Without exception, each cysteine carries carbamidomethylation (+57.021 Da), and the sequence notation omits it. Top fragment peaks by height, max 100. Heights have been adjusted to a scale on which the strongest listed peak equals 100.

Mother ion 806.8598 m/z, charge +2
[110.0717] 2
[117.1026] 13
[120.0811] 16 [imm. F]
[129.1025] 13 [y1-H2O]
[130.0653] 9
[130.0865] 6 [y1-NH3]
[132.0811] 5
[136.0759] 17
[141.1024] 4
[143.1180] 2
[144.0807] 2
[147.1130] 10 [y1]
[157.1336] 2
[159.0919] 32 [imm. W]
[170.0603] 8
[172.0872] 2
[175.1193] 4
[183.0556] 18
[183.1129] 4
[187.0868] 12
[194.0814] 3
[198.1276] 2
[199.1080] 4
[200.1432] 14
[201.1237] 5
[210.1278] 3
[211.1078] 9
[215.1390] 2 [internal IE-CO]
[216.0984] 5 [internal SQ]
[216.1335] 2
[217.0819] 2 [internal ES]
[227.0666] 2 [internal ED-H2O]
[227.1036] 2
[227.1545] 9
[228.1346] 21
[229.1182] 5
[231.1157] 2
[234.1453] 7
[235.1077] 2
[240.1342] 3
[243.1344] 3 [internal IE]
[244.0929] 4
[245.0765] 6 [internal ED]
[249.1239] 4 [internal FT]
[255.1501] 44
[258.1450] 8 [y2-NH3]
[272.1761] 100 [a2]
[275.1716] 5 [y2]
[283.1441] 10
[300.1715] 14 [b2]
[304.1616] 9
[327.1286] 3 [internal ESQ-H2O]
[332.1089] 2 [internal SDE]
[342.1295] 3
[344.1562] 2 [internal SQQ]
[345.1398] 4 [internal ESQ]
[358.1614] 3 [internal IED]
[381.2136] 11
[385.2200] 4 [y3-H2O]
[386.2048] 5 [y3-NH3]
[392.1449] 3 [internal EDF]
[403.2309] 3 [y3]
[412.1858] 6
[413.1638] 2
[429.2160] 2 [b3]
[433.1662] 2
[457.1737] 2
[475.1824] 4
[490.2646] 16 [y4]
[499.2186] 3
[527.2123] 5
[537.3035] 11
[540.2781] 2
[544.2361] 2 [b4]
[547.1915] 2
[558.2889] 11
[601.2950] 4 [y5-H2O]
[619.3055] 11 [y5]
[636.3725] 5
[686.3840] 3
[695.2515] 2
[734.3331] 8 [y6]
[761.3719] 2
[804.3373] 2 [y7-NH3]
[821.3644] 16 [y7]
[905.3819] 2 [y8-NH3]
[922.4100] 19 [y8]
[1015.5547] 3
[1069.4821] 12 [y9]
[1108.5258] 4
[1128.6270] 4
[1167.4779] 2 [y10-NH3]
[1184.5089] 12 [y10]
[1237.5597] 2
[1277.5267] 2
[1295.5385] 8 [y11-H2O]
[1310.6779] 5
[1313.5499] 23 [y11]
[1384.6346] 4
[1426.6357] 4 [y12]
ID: WIEDFTSDESQQK
Reliability: high, 99%
Calculated monoisotopic mass: 1611.7053 Da | Mass error: -0.1 ppm | Explained intensity: 52% | Observed mass: 1611.705 Da

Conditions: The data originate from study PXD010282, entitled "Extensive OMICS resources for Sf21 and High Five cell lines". Species in the dataset: Spodoptera frugiperda and Trichoplusia ni. Recorded for this sample: strain: Sf21; material: cells; extract: tryptic peptides, high pH reversed-phase prefractionated; method: MaxQuant Andromeda peak list, HCD FTMS. Digestion of the proteins employed trypsin. Multiply charged fragments may be listed at their singly charged m/z, since the data were charge-deconvoluted.